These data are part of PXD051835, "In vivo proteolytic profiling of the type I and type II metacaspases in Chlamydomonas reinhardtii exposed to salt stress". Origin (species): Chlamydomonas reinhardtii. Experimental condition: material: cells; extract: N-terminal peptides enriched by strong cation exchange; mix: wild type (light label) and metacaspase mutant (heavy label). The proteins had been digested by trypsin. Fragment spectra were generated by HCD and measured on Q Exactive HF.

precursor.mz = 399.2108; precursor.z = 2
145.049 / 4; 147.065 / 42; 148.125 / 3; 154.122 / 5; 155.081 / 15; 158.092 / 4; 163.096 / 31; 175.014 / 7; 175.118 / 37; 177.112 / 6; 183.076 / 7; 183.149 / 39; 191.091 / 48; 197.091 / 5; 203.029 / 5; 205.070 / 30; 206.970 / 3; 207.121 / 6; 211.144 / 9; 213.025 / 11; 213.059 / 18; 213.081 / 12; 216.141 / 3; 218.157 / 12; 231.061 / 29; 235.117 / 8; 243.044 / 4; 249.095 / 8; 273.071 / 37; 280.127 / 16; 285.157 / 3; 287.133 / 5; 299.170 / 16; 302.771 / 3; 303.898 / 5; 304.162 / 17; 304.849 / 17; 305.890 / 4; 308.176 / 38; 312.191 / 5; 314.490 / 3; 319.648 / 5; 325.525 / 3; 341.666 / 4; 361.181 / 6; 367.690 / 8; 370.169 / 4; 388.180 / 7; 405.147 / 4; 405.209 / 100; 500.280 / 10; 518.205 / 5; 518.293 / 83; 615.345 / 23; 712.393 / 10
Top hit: [-17.0265]-QAPLTER (0.99)
PTMs: cyclisation to pyroglutamate on the N-terminus
Molecular formula: C34H56N10O12
Theoretical neutral mass: 796.4079 Da
Precursor error: -1.1 ppm
Intensity explained: 51%
Bonds covered: 5 of 6
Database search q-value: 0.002
Species: Chlamydomonas reinhardtii
Observed mass: 796.407 Da
Stretches of unproven order: Q1-A2
Ions assigned:
| m/z | ion |
|---|---|
| 405.209 | y3 |
| 518.293 | y4 |
| 183.149 | int(PL-CO) |
| 308.176 | y5 2+ |
| 175.118 | y1 |
| 615.345 | y5 |
| 304.162 | y2 |
| 299.170 | y5-H2O 2+ |
| 280.127 | b3 |
| 155.081 | a2 |
| 500.280 | y4-H2O |
| 211.144 | int(PL) |
| 183.076 | b2 |
| 388.180 | y3-NH3 |
| 312.191 | int(PLT) |
| 287.133 | y2-NH3 |
| 158.092 | y1-NH3 |